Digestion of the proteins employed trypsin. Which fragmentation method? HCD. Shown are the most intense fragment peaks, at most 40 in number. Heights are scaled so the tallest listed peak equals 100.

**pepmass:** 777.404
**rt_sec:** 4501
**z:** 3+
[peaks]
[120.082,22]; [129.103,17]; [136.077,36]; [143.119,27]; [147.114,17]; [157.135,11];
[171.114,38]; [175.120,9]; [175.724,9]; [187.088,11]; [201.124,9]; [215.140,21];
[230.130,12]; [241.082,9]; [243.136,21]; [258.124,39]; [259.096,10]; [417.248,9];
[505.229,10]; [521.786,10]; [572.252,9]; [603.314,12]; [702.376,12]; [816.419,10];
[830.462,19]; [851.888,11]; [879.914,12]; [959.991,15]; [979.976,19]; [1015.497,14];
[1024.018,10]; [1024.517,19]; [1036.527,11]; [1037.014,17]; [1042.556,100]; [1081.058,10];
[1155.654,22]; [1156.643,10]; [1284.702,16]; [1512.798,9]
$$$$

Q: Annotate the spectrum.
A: 120.082 is imm F | 143.119 is a2 | 171.114 is b2 | 175.120 is y1 | 215.140 is internal IE-CO | 241.082 is internal EE-H2O | 243.136 is internal IE | 258.124 is y4-NH3++ | 259.096 is internal EE | 417.248 is y3 | 505.229 is internal EFDI | 521.786 is y9++ | 603.314 is y5 | 702.376 is y6 | 1015.497 is y17-NH3++ | 1024.018 is y17++ | 1024.517 is y17++ M+1 | 1042.556 is y9 | 1155.654 is y10 | 1284.702 is y11 | 1512.798 is y13

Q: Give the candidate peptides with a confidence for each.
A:
- VAIEEEFDIEIPDKVADELR	high, 99%

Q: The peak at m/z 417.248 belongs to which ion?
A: m/z 417.248: y3, the last 3 residues (ELR), charge 1+.

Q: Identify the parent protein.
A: Acyl carrier protein, mitochondrial (ACP1, P32463), residues 90 to 109.